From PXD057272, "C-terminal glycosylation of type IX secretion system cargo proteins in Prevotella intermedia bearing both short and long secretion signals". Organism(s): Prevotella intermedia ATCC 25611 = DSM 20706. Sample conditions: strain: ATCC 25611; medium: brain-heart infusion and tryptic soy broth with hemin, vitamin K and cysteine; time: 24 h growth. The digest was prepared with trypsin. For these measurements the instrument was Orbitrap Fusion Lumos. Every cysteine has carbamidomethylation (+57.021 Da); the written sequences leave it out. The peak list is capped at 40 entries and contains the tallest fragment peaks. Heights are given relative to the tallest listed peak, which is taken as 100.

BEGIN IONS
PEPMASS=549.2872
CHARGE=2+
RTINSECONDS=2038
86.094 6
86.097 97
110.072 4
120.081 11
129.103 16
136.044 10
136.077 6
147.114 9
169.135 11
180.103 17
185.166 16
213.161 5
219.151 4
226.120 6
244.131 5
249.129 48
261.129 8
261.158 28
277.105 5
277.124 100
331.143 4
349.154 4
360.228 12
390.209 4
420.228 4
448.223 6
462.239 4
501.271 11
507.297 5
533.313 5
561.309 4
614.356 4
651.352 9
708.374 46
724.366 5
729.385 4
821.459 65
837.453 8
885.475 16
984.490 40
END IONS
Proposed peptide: IM[+31.9898]LGGSFVNK
P(correct): 0.90
Mods: dioxidation on M2
Formula: C48H80N12O15S
Theoretical neutral mass: 1096.5587 Da
Precursor error: +1.1 ppm
Share of listed intensity explained: 76%
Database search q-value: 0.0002
Marked peaks: 86.097 imm. L/I, 120.081 imm. F, 129.103 y(1)-H2O, 147.114 y(1), 244.131 y(2)-NH3, 249.129 a(2), 261.158 y(2), 277.124 b(2), 349.154 int GGSF, 360.228 y(3), 390.209 b(3), 448.223 int SFVN, 507.297 y(4), 651.352 y(6), 708.374 y(7), 821.459 y(8), 984.490 y(9)